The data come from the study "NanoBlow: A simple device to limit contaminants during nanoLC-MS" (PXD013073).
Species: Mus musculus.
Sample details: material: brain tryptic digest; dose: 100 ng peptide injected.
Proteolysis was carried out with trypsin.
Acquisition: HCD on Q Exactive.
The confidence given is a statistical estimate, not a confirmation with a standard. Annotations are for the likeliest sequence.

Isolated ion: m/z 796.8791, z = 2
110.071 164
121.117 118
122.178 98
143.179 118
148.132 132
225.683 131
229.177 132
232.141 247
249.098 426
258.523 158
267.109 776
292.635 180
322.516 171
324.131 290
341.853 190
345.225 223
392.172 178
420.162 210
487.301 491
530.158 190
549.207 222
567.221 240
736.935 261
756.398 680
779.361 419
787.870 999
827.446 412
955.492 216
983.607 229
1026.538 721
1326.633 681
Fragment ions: y2 +GR (232.141) | y3 +L (345.225) | y5 +AA (487.301) | y8 +GPD (756.398) | y9 +A (827.446) | y10 +Q (955.492) | y11 +A (1026.538) | y14 +GNE (1326.633) | b2 +EH (267.109) | b3 +G (324.131) | b5 +NE (567.221) | b2-18 (249.098) | b4-18 (420.162) | b5-18 (549.207) | precursor-18^2 (787.870) | imm H (110.071)
Possible peptides:
1. EHGNEAQAGPDAALGR	0.99
Chemical formula: C64H101N23O25 | Matched intensity: 72% | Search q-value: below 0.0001 | Protein match: 3'(2'),5'-bisphosphate nucleotidase 1 (Bpnt1, A0A1B0GRV0) | Taxon: Mus musculus | Observed mass: 1591.744 Da | Order not fixed by the main ion series: E1-H2, N4-E5, G9-D11, G15-R16